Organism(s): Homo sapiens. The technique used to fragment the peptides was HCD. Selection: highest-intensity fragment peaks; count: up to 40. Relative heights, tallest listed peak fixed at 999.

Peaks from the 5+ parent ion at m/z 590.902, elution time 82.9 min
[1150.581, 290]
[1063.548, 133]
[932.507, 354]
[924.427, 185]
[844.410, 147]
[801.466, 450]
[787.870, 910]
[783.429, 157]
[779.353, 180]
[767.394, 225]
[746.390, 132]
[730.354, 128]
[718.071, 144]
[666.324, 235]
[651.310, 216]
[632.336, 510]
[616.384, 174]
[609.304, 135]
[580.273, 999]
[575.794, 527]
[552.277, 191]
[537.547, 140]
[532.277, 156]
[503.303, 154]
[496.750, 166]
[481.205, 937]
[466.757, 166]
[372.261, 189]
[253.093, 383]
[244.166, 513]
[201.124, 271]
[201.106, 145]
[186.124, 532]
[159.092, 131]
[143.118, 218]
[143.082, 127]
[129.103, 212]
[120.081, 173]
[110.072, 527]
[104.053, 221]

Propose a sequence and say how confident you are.
HDLDVANARPQGGQDILSMMGQLMKPK (confidence 99%)

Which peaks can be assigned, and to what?
104.053 M immonium, 110.072 H immonium, 129.103 y1-H2O, 201.124 int LS, 244.166 y2, 253.093 b2, 372.261 y3, 466.757 y8 2+, 481.205 b4, 496.750 b9 2+, 503.303 y4, 532.277 y9 2+, 552.277 a5, 575.794 y10 2+, 580.273 b5, 609.304 b11 2+, 616.384 y5, 632.336 y11 2+, 651.310 b6, 666.324 b13 2+, 730.354 b14 2+, 746.390 y13 2+, 767.394 y21 3+, 779.353 b15-NH3 2+, 787.870 b15 2+, 801.466 y7, 844.410 b16 2+, 932.507 y8, 1063.548 y9, 1150.581 y10

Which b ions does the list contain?
b2, b4, b5, b6, b9, b11, b13, b14, b15 and b16.